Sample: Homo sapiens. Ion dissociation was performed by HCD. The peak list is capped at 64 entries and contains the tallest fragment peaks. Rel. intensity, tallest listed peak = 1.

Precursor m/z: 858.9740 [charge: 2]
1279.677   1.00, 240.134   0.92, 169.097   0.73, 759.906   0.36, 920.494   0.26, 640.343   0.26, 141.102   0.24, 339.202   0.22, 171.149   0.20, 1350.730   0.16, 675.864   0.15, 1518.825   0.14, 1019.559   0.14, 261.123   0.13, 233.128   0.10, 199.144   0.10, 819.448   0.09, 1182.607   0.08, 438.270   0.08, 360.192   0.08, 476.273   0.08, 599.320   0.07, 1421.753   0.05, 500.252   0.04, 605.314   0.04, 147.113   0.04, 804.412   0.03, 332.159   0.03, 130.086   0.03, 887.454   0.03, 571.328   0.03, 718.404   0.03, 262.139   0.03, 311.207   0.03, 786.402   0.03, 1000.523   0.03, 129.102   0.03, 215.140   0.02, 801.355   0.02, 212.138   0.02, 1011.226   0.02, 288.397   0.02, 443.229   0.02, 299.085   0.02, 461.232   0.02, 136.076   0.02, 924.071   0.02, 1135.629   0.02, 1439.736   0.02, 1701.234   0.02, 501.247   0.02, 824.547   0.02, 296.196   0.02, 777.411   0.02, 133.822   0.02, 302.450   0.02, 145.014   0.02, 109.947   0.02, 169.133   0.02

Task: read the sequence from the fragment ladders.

Precursor (2+) at m/z 858.9740: neutral mass 1715.933 Da.

y series from the C-terminal end, starting value H2O + H+ (19.018):
y1 147.113: +128.095 = K
y2 262.139: +115.026 = D
y4 476.273: +214.134 = a gap that could be L/I + T
y5 605.314: +129.041 = E
y6 718.404: +113.090 = L/I
y7 819.448: +101.044 = T
y8 920.494: +101.046 = T
y9 1019.559: +99.065 = V
y10 1182.607: +163.048 = Y
y11 1279.677: +97.070 = P
y12 1350.730: +71.053 = A
y13 1421.753: +71.023 = A
y14 1518.825: +97.072 = P
Subtracting the last y ion from MH+: 198.12 = a gap that could be P + T

In the b series, reading runs from the N-terminus and begins at a proton (1.007):
b2 199.144: +198.137 = tentatively V + V
b3 296.196: +97.052 = P
b5 438.270: +142.074 = tentatively A + A

Together the steps give {198.137}PAAPYVTTLE{214.134}DK, with each open stretch written as its mass. L stands for leucine or isoleucine, which have the same mass.

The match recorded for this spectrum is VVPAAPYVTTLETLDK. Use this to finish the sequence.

Gap 198.137 -> VV (198.137)
Gap 214.134 -> TL (214.132)
Whole peptide: calculated 1715.935 Da, measured 1715.933.

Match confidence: secure, 99%
What each peak is:
| m/z | ion |
|---|---|
| 129.102 | y1-H2O |
| 130.086 | y1-NH3 |
| 136.076 | Imm-Y |
| 141.102 | int PA-CO |
| 147.113 | y1 |
| 169.097 | int PA |
| 171.149 | a2 |
| 199.144 | b2 |
| 215.140 | int TL |
| 233.128 | int PY-CO |
| 240.134 | int PAA |
| 261.123 | int PY |
| 262.139 | y2 |
| 296.196 | b3 |
| 332.159 | int APY |
| 339.202 | int VPAA |
| 360.192 | int PYV |
| 438.270 | b5 |
| 476.273 | y4 |
| 500.252 | int PAAPY |
| 599.320 | int PAAPYV |
| 605.314 | y5 |
| 640.343 | y11++ |
| 675.864 | y12++ |
| 718.404 | y6 |
| 759.906 | y14++ |
| 819.448 | y7 |
| 920.494 | y8 |
| 1019.559 | y9 |
| 1182.607 | y10 |
| 1279.677 | y11 |
| 1350.730 | y12 |
| 1421.753 | y13 |
| 1518.825 | y14 |